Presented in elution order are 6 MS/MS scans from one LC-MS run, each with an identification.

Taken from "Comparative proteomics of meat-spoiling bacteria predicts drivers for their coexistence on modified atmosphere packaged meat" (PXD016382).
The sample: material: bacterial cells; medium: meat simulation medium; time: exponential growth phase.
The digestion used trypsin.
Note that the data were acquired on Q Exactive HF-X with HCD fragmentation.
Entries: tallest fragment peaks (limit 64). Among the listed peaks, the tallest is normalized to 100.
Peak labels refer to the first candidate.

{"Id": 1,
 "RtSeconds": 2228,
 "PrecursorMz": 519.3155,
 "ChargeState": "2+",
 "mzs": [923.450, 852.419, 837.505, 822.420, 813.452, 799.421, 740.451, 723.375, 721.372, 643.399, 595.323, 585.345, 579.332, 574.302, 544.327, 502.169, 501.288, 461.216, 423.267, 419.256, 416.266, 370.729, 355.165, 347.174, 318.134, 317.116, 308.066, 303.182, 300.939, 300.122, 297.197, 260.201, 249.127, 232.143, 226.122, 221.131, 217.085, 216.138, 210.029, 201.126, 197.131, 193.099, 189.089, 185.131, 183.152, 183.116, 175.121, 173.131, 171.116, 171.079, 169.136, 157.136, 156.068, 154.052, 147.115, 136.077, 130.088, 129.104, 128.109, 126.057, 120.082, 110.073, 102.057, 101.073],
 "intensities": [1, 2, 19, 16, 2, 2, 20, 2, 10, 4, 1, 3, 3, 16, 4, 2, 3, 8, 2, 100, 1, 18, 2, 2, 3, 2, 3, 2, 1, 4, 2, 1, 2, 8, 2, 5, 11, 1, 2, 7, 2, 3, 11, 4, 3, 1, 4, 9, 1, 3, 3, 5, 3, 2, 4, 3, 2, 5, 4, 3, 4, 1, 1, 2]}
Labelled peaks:
175.121: y1+
303.182: y2+
416.266: y3+
544.327: y4+
643.399: y5+
740.451: y6+
370.729: y6++
837.505: y7+
419.256: y7++
201.126: b2+
183.116: b2-H2O+
173.131: a2+
169.136: internal PV-CO
197.131: internal PV
101.073: Imm-Q
Best candidate: VTPPVQIQR - near certain, 99%
Theoretical neutral mass: 1036.6029 Da
Precursor mass error: +13.0 ppm
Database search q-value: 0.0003
Species: Leuconostoc gelidum
Probably mixed in: SETFLNDGR (2+, m/z 519.76): b2+ 217.085, y2+ 232.143, b3+ 318.134, y3+ 347.174, y4+ 461.216, y5+ 574.302, y6+ 721.372, y7+ 822.420

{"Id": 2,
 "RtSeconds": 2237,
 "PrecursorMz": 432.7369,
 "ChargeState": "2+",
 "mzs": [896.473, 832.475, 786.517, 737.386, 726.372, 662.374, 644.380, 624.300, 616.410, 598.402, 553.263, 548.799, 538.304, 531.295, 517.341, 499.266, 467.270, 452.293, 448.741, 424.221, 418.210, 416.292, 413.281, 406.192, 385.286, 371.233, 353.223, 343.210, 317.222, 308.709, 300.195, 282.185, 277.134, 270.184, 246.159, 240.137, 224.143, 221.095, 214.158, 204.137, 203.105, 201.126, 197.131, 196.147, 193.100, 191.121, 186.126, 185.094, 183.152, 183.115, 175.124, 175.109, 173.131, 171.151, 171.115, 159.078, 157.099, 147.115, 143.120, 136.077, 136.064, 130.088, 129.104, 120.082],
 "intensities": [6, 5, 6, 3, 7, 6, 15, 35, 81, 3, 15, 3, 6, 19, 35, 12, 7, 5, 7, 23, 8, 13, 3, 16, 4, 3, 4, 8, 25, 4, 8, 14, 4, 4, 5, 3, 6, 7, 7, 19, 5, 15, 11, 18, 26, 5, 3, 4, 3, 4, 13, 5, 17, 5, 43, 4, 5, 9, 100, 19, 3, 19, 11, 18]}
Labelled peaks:
418.210: y3+
531.295: y4+
644.380: y5+
221.095: b2+
193.100: a2+
424.221: p-NH3++
136.077: Imm-Y
Best candidate: GYILQDR - very likely, 85%; anything else - long shot, 15%
Theoretical neutral mass: 863.4501 Da
Precursor mass error: +10.5 ppm
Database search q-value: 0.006

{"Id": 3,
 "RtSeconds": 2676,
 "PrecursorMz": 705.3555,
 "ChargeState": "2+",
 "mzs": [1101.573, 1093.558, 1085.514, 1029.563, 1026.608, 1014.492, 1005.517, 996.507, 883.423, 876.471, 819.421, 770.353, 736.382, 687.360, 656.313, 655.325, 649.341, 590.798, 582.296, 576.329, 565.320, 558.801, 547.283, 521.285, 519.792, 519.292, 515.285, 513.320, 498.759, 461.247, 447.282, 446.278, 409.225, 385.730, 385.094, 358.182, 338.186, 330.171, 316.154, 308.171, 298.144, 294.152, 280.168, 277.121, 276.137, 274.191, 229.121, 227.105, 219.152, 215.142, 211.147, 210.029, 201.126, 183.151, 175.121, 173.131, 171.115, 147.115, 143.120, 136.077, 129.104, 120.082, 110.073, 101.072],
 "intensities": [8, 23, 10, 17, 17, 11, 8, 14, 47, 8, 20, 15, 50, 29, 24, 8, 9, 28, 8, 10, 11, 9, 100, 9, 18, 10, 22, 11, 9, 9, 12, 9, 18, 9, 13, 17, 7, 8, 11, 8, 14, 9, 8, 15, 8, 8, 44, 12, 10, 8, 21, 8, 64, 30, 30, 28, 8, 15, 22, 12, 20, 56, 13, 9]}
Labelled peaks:
175.121: y1+
338.186: y2+
409.225: y3+
565.320: y5+
736.382: y7+
883.423: y8+
996.507: y9+
498.759: y9++
1093.558: y10+
547.283: y10++
590.798: y11++
229.121: b2+
316.154: b3+
819.421: y8-CH4SO+
1029.563: y10-CH4SO+
515.285: y10-CH4SO++
558.801: y11-CH4SO++
298.144: b3-H2O+
655.325: b6-H2O+
201.126: a2+
143.120: internal VA-CO
171.115: internal VA
183.151: internal PL-CO
211.147: internal PL
358.182: internal PLM[+15.9949]
136.077: Imm-Y
Best candidate: DLSPLM[+15.9949]GNGVAYR as its M+1 isotope - very likely, 90%
Theoretical neutral mass: 1407.6816 Da

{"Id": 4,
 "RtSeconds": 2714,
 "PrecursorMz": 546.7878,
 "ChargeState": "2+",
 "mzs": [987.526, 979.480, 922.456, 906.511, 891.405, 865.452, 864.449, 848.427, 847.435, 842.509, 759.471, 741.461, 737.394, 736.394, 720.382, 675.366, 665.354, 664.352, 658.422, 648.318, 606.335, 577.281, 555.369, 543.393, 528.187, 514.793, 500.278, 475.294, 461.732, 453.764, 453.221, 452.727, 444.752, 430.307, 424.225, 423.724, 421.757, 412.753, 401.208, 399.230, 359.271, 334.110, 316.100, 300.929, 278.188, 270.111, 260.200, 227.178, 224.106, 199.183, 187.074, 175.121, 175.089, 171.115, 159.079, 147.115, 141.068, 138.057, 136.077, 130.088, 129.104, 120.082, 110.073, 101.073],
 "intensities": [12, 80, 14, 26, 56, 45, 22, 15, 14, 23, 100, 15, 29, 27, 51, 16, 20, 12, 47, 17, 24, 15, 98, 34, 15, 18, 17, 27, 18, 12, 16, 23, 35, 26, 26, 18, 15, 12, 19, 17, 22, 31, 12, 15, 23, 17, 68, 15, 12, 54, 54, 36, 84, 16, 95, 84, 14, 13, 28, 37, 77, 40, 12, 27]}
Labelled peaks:
147.115: y1+
260.200: y2+
359.271: y3+
430.307: y4+
543.393: y5+
658.422: y6+
759.471: y7+
906.511: y8+
187.074: b2+
334.110: b3+
129.104: y1-H2O+
130.088: y1-NH3+
741.461: y7-H2O+
842.509: y8-CH4SO+
444.752: y8-H2O++
270.111: b3-CH4SO+
316.100: b3-H2O+
159.079: a2+
514.793: p-CH4SO++
399.230: internal DLAV
401.208: internal TDLA
Best candidate: DAM[+15.9949]TDLAVLK - very likely, 90%
Theoretical neutral mass: 1091.5533 Da
Precursor mass error: +7.1 ppm
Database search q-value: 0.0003

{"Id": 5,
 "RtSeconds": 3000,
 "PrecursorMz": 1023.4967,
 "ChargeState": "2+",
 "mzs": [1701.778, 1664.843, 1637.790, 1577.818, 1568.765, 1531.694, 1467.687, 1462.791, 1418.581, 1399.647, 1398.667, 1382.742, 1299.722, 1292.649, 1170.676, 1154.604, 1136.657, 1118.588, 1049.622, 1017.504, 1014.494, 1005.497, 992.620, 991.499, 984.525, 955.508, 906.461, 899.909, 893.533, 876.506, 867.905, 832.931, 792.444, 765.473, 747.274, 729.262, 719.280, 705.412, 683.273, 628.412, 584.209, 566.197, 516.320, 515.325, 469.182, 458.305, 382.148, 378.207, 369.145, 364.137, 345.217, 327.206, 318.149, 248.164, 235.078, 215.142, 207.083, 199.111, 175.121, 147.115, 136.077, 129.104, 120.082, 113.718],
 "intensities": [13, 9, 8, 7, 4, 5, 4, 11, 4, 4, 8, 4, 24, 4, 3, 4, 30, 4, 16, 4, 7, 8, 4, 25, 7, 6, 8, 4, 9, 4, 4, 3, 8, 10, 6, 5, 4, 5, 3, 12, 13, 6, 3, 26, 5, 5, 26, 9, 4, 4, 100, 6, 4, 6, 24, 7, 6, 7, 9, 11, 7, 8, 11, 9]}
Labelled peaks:
147.115: y1+
248.164: y2+
345.217: y3+
458.305: y4+
515.325: y5+
628.412: y6+
765.473: y7+
893.533: y8+
1049.622: y10+
1136.657: y11+
1299.722: y12+
1462.791: y13+
1577.818: y14+
1664.843: y15+
832.931: y15++
906.461: y16++
235.078: b2+
382.148: b3+
469.182: b4+
584.209: b5+
747.274: b6+
1418.581: b12+
1701.778: b15+
129.104: y1-H2O+
327.206: y3-H2O+
876.506: y8-NH3+
318.149: b3-CH4SO+
364.137: b3-H2O+
566.197: b5-H2O+
683.273: b6-CH4SO+
729.262: b6-H2O+
1637.790: b15-CH4SO+
207.083: a2+
719.280: a6+
991.499: p-CH4SO++
1014.494: p-H2O++
199.111: internal PT
120.082: Imm-F
136.077: Imm-Y
Best candidate: M[+15.9949]SFSDYYSGVQHIGIPTK - near certain, 99%
Theoretical neutral mass: 2044.9564 Da
Precursor mass error: +11.0 ppm
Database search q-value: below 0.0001

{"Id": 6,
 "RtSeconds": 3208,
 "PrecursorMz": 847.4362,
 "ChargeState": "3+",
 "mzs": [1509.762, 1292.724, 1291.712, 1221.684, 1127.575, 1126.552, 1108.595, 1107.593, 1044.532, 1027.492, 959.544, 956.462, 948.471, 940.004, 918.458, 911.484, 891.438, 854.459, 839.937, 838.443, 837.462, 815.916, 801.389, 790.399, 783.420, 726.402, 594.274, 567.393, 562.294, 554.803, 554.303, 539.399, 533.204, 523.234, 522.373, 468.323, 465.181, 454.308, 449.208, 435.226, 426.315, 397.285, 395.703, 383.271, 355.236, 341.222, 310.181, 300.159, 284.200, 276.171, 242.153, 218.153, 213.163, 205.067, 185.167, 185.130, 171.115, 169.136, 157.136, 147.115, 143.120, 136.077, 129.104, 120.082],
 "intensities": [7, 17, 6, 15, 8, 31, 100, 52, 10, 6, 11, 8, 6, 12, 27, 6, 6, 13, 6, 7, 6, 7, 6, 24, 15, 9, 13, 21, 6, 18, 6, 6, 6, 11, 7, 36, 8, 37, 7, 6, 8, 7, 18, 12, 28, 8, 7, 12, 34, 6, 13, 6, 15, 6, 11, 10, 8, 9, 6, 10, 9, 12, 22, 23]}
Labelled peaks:
523.234: y5+
594.274: y6+
790.399: y8+
395.703: y8++
918.458: y10+
185.130: b2+
300.159: b3+
562.294: b5+
837.462: b7+
1509.762: b14+
726.402: y8-CH4SO+
783.420: y9-CH4SO+
854.459: y10-CH4SO+
838.443: b16-H2O++
157.136: a2+
242.153: internal GIA
449.208: internal ADYV
120.082: Imm-F
136.077: Imm-Y
Best candidate: IADYVFKPNAEGFGIAGPVAGM[+15.9949]SGR - very likely, 90%
Theoretical neutral mass: 2539.2529 Da
Precursor mass error: +13.3 ppm
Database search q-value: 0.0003
Species: Leuconostoc gelidum